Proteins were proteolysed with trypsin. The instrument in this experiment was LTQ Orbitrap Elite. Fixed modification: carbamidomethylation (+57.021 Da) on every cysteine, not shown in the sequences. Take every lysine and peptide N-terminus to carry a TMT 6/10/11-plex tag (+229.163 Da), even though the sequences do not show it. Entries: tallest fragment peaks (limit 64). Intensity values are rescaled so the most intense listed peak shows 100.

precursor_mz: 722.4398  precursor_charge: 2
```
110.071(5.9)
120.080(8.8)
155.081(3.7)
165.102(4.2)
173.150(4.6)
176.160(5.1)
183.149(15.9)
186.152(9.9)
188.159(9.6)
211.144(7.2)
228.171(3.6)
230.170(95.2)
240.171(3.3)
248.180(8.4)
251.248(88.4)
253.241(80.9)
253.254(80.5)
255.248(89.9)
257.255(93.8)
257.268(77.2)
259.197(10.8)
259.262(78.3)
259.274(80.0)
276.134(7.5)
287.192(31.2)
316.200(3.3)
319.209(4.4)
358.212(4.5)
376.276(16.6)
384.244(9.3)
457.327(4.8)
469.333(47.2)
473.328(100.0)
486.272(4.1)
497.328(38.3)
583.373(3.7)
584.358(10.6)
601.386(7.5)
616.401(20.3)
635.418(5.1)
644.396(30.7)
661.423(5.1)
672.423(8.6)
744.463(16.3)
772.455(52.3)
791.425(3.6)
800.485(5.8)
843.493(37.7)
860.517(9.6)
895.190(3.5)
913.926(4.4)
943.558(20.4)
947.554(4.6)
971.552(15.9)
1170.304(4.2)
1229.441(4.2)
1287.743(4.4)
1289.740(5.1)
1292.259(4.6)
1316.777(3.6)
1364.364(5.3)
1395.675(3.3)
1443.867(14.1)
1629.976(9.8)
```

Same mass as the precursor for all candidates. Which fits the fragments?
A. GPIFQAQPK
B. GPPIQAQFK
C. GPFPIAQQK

A fits best. b and y ions matched to peaks: 13 for A, 3 for B and 3 for C.

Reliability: 0.99
Identified fragments: 376.276 = y1, 473.328 = y2, 601.386 = y3, 672.423 = y4, 800.485 = y5, 947.554 = y6, 287.192 = b1, 384.244 = b2, 497.328 = b3, 644.396 = b4, 772.455 = b5, 843.493 = b6, 971.552 = b7, 583.373 = y3-18, 584.358 = y3-17, 259.197 = a1, 469.333 = a3, 616.401 = a4, 744.463 = a5, 943.558 = a7, 1443.867 = precursor, 358.212 = PIF internal, 486.272 = PIFQ internal, 120.080 = Imm-F, 230.170 = intact tag